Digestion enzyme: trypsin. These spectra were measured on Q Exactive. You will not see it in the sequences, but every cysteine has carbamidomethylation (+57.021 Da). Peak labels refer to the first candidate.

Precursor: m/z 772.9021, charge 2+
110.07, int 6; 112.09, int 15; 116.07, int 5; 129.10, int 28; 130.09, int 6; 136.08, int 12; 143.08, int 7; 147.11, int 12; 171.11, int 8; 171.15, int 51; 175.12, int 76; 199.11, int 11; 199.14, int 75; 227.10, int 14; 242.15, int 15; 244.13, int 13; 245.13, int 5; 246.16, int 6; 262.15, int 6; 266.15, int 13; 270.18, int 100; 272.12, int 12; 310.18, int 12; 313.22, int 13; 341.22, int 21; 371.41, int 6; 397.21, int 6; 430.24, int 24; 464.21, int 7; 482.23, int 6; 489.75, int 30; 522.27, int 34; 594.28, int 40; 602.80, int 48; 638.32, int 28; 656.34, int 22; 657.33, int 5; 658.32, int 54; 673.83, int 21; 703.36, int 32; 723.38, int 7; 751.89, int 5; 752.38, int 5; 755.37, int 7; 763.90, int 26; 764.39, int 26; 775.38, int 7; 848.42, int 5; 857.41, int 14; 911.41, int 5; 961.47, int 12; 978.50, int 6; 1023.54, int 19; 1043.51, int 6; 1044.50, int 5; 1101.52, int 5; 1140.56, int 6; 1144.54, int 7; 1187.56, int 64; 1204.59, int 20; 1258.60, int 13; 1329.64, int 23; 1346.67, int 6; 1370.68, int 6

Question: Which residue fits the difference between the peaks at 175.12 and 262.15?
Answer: It works out to 87.03, which fits serine (S) (residue mass 87.03).

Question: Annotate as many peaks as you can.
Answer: 175.12 y1 +R | 262.15 y2 +S | 522.27 y4 +PY | 978.50 y7 +WNR | 489.75 y7++ | 1204.59 y9 +PE | 602.80 y9++ | 638.32 y10++ +A | 1346.67 y11 +A | 673.83 y11++ | 723.38 y12++ +V | 199.14 b2 +VV | 270.18 b3 +A | 341.22 b4 +A | 1023.54 b9 | 1370.68 b12 +PYS | 245.13 y2-NH3 | 775.38 y6-NH3 | 961.47 y7-NH3 | 1187.56 y9-NH3 | 594.28 y9-NH3++ | 1258.60 y10-NH3 | 1329.64 y11-NH3 | 171.15 a2 | 313.22 a4 | 763.90 prec-H2O++ | 764.39 prec-NH3++ | 143.08 int(AA) | 171.11 int(VA) | 199.11 int(PE-CO) | 227.10 int(PE) | 242.15 int(VAA) | 112.09 immonium R-NH3 | 136.08 immonium Y

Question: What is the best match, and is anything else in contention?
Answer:
  VVAAPEWNRPYSR, probability 99%

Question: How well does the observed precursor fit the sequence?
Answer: Calculated m/z 772.9021 implies an error of +0.1 ppm.